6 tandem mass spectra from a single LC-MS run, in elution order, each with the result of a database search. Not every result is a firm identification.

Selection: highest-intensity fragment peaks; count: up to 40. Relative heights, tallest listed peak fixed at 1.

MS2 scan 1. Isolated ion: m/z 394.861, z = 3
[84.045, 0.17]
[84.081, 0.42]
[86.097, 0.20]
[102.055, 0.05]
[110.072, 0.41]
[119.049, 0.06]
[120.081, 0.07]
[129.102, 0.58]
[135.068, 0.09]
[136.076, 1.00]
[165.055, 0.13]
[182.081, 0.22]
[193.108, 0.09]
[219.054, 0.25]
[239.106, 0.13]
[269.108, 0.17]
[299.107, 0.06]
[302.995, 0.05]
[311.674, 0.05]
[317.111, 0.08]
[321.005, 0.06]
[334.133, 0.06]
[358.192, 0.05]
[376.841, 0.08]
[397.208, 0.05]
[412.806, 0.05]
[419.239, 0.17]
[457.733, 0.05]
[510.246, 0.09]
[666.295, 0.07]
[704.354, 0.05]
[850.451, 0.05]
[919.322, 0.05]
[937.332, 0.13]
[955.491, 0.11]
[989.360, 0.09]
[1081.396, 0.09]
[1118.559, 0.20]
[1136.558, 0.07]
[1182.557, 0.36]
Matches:
1) HMM(ox)EKIKSY: toss-up, 50%
2) HM(ox)MEKIKSY: long shot, 30%
Positional isomers that this scan does not fully resolve.
Fragment ions (first sequence):
ion	m/z
imm. E-18	84.045
imm. K-17	84.081
imm. L/I	86.097
imm. E	102.055
imm. H	110.072
imm. Y	136.076
y1	182.081
b2	269.108
y3	397.208
b7^2	457.733
precursor	1182.557

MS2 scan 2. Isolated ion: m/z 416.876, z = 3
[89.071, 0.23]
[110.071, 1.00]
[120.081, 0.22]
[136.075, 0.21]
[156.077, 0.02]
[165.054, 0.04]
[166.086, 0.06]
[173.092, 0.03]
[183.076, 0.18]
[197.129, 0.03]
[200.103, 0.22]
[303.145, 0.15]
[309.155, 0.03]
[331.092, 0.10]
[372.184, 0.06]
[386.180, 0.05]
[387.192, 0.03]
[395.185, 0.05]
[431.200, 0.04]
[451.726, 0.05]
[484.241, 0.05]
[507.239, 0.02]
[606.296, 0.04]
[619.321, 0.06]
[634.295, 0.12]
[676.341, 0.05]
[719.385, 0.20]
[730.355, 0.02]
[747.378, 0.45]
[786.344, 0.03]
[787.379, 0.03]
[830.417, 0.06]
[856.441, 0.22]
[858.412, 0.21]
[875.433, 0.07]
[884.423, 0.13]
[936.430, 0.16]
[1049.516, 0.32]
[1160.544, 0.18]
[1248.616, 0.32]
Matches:
1) AQIFRSDGAHF: near certain, 99%
Molecular formula: C56H81N17O16 | Monoisotopic mass: 1247.6047 Da | Matched intensity: 58%
Fragment ions:
ion	m/z
imm. H	110.071
imm. F	120.081
y1	166.086
b2-17	183.076
b2	200.103
y2	303.145
y7-18^2	386.180
y7^2	395.185
y4	431.200
b8-17	858.412
b8	875.433
y8	936.430
y9	1049.516
y10-17	1160.544
precursor	1248.616

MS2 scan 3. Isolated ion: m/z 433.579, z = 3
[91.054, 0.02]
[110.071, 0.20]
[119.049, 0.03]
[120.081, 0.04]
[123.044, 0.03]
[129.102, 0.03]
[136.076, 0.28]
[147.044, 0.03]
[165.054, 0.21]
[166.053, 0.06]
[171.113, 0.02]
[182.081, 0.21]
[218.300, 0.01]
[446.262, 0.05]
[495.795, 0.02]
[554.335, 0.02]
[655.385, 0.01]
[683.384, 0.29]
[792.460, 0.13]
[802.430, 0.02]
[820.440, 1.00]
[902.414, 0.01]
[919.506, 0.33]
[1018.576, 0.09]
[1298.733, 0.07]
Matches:
1) RQIGVEHVVVY: near certain, 99%
Molecular formula: C59H95N17O16 | Monoisotopic mass: 1297.7143 Da | Matched intensity: 77%
Fragment ions:
ion	m/z
imm. H	110.071
imm. Y	136.076
internal IG	171.113
y1	182.081
b5	554.335
a6	655.385
b6	683.384
b7-18	802.430
b7	820.440
b8	919.506
b9	1018.576

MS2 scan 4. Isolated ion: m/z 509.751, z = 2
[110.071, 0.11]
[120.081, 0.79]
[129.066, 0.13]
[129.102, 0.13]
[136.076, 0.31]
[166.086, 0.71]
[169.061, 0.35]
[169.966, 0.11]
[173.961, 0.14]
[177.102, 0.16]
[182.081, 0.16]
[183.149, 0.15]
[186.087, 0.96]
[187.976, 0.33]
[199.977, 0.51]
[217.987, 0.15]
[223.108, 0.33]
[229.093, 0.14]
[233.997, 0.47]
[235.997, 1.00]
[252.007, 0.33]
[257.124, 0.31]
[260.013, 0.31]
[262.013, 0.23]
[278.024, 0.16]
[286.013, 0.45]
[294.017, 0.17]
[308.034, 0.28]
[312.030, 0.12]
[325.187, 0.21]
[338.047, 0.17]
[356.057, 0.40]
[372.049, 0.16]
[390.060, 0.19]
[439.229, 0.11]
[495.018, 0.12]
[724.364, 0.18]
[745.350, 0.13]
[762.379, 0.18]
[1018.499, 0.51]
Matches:
1) GQAPINNTGF: very likely, 90%
Molecular formula: C44H67N13O15 | Monoisotopic mass: 1017.4880 Da | Matched intensity: 39%
Fragment ions:
ion	m/z
imm. F	120.081
y1	166.086
b2-17	169.061
b2	186.087
y2	223.108
b3	257.124
internal PIN	325.187
internal PINN	439.229
y7-17	745.350
y7	762.379
precursor	1018.499

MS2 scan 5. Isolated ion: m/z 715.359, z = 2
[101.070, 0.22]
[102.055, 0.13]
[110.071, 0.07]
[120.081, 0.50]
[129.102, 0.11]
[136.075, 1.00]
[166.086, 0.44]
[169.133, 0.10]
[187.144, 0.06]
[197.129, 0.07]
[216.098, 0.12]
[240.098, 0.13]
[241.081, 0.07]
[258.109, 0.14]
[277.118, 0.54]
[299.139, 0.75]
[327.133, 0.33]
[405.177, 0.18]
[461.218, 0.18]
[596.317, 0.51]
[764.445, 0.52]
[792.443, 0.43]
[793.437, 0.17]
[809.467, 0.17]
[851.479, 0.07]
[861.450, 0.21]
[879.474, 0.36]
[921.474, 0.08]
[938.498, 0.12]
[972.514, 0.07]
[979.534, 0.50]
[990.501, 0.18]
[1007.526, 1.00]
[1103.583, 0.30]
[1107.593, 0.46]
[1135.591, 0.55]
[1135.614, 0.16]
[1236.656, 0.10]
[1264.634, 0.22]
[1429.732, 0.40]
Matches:
1) YYLRPVSQQEF: near certain, 99%
Molecular formula: C67H96N16O19 | Monoisotopic mass: 1428.7038 Da | Matched intensity: 83%
Fragment ions:
ion	m/z
imm. Q	101.070
imm. E	102.055
imm. F	120.081
imm. Y	136.075
y1	166.086
internal PV-28	169.133
internal PV	197.129
internal SQ	216.098
internal QE-18	240.098
internal QE	258.109
y2-18	277.118
a2	299.139
b2	327.133
y3-18	405.177
b4	596.317
a6	764.445
b6	792.443
a7	851.479
b7	879.474
a8	979.534
y8	990.501
b8	1007.526
y9	1103.583
a9	1107.593
b9	1135.591
b10	1264.634

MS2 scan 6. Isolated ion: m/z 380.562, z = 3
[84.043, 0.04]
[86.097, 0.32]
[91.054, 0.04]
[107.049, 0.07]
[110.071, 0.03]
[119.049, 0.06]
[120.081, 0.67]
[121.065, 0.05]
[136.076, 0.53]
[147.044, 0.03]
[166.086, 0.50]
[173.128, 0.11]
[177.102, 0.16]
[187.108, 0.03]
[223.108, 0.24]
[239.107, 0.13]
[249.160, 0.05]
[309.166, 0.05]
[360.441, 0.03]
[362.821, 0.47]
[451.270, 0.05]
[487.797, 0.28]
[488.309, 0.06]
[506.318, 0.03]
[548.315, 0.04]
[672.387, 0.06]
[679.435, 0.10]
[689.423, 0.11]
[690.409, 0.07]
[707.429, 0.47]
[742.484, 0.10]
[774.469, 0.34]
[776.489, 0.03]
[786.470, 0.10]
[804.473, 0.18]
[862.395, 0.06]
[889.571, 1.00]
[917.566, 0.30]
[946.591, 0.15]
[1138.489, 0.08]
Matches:
1) RPRIPSPIGF: very likely, 90%
Molecular formula: C53H86N16O12 | Monoisotopic mass: 1138.6611 Da | Matched intensity: 58%
Fragment ions:
ion	m/z
imm. L/I	86.097
imm. F	120.081
y1	166.086
y2	223.108
b9^2	487.797
b4-17	506.318
a6	679.435
b6-18	689.423
b6-17	690.409
b6	707.429
b7-18	786.470
a8	889.571
b8	917.566

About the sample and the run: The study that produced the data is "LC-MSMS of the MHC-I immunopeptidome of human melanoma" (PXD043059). This sample is of Homo sapiens origin. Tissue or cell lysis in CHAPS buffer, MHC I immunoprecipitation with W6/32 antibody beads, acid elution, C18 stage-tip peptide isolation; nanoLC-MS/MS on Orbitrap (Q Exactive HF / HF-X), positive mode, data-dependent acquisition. Conditions of this sample: extract: MHC class I immunoprecipitated peptides. There was no protease digestion in this experiment.